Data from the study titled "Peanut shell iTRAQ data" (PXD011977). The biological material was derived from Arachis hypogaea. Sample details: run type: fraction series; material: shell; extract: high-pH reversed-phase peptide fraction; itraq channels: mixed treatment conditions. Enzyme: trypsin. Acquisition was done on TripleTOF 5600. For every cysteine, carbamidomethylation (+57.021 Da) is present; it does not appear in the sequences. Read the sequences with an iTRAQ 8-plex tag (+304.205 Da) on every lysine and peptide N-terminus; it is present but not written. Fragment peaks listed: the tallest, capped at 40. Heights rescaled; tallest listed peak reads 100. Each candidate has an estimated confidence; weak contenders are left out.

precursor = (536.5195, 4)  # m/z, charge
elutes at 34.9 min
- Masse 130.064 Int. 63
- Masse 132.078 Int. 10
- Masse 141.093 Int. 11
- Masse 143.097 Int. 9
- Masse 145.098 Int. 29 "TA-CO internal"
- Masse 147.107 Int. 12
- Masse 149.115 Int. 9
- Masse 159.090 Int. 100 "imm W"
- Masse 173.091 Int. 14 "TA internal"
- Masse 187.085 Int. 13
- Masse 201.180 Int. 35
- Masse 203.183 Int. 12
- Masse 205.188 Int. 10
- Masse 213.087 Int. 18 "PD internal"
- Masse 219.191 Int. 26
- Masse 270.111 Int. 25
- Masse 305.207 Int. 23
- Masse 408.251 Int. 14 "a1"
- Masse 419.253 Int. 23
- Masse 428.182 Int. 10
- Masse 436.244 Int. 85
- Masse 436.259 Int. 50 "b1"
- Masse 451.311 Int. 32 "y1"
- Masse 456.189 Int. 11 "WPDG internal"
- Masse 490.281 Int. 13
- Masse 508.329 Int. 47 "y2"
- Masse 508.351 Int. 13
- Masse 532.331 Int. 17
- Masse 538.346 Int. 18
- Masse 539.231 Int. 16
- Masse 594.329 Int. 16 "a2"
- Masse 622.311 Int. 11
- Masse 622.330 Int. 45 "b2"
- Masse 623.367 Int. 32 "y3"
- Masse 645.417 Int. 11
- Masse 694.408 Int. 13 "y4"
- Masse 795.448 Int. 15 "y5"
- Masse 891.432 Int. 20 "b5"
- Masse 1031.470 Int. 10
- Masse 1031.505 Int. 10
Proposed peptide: MWPDGWTAVTADGK
Match confidence: secure
Mods: only the fixed ones; Calculated monoisotopic mass: 2142.1029 Da; Mass error: -25.2 ppm; Bonds covered: 8 of 13; Measured neutral mass: 2142.049 Da